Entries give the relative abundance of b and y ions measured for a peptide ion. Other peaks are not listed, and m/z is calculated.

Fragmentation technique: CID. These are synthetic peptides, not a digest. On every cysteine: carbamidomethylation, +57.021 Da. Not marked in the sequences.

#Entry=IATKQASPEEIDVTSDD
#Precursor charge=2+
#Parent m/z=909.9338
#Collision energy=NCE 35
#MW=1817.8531
|m/z|Abund|annotation|
|:-:|:-:|:-:|
|286.176|26|b3+|
|336.104|41|y3+|
|399.229|7|b8++|
|414.271|12|b4+|
|437.151|236|y4+|
|528.272|16|b10++|
|536.220|73|y5+|
|542.330|61|b5+|
|613.367|317|b6+|
|642.328|61|b12++|
|651.247|171|y6+|
|691.862|44|b13++|
|700.399|734|b7+|
|742.386|121|b14++|
|764.331|139|y7+|
|785.902|42|b15++|
|797.452|21|b8+|
|817.873|173|y15++|
|843.415|153|b16++|
|853.392|42|y16++|
|893.373|75|y8+|
|926.494|88|b9+|
|1022.416|14|y9+|
|1055.537|241|b10+|
|1119.469|1000|y10+|
|1168.621|550|b11+|
|1206.501|353|y11+|
|1277.538|55|y12+|
|1283.648|166|b12+|
|1382.716|562|b13+|
|1405.597|50|y13+|
|1483.764|91|b14+|
|1533.692|9|y14+|
|1570.796|2|b15+|
|1634.739|13|y15+|
|1705.776|1|y16+|
//

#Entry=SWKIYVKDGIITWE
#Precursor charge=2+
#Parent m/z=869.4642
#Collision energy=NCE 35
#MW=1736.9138
|m/z|Abund|annotation|
|:-:|:-:|:-:|
|274.119|49|b2+|
|334.140|131|y2+|
|402.214|62|b3+|
|435.187|169|y3+|
|453.266|6|b7++|
|481.253|11|y8++|
|515.298|466|b4+|
|539.290|11|b9++|
|548.271|83|y4+|
|595.832|27|b10++|
|612.319|11|y10++|
|652.374|83|b11++|
|661.356|41|y5+|
|678.361|265|b5+|
|702.898|194|b12++|
|718.377|111|y6+|
|732.909|383|y12++|
|777.429|730|b6+|
|795.938|553|b13++|
|825.948|119|y13++|
|833.404|140|y7+|
|905.524|107|b7+|
|961.499|581|y8+|
|1020.551|197|b8+|
|1060.567|466|y9+|
|1077.573|86|b9+|
|1190.657|408|b10+|
|1223.631|1000|y10+|
|1303.741|899|b11+|
|1336.715|582|y11+|
|1404.789|390|b12+|
|1464.810|61|y12+|
|1590.868|6|b13+|
//

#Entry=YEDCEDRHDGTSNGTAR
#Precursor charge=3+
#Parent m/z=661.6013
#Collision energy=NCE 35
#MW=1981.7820
|m/z|Abund|annotation|
|:-:|:-:|:-:|
|202.616|5|y4++|
|293.113|135|b2+|
|303.154|2|y6++|
|347.204|6|y3+|
|404.225|50|y4+|
|408.140|91|b3+|
|439.702|2|y9++|
|508.231|58|y10++|
|518.268|91|y5+|
|553.204|131|b8++|
|568.171|25|b4+|
|586.282|382|y11++|
|605.300|155|y6+|
|610.717|457|b9++|
|639.228|173|b10++|
|643.795|223|y12++|
|689.752|44|b11++|
|697.213|16|b5+|
|706.348|109|y7+|
|708.317|130|y13++|
|733.268|37|b12++|
|763.369|419|y8+|
|788.332|383|y14++|
|812.240|104|b6+|
|818.800|12|b14++|
|845.845|1000|y15++|
|869.324|26|b15++|
|878.396|157|y9+|
|904.842|46|b16++|
|910.367|168|y16++|
|968.341|43|b7+|
|1015.455|21|y10+|
|1105.400|22|b8+|
|1171.556|2|y11+|
//

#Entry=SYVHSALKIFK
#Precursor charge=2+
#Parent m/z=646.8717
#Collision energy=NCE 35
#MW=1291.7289
|m/z|Abund|annotation|
|:-:|:-:|:-:|
|251.103|123|b2+|
|287.635|15|b5++|
|294.181|167|y2+|
|323.153|15|b6++|
|350.171|48|b3+|
|360.244|26|y6++|
|407.265|111|y3+|
|443.743|39|b8++|
|472.290|559|y8++|
|487.230|258|b4+|
|500.285|119|b9++|
|521.824|449|y9++|
|535.360|84|y4+|
|573.819|189|b10++|
|574.262|264|b5+|
|603.356|132|y10++|
|719.481|213|y6+|
|758.383|142|b7+|
|806.513|1000|y7+|
|886.478|114|b8+|
|943.572|377|y8+|
|999.562|90|b9+|
|1042.641|98|y9+|
|1146.631|187|b10+|
//

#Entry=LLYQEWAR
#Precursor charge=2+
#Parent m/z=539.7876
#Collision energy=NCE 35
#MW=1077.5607
|m/z|Abund|annotation|
|:-:|:-:|:-:|
|175.119|30|y1+|
|227.175|240|b2+|
|246.156|50|y2+|
|345.172|45|y5++|
|390.239|82|b3+|
|426.704|411|y6++|
|432.235|136|y3+|
|483.246|28|y7++|
|518.297|62|b4+|
|561.278|219|y4+|
|647.340|82|b5+|
|689.337|280|y5+|
|833.419|44|b6+|
|852.400|1000|y6+|
|904.456|48|b7+|
|965.484|33|y7+|
//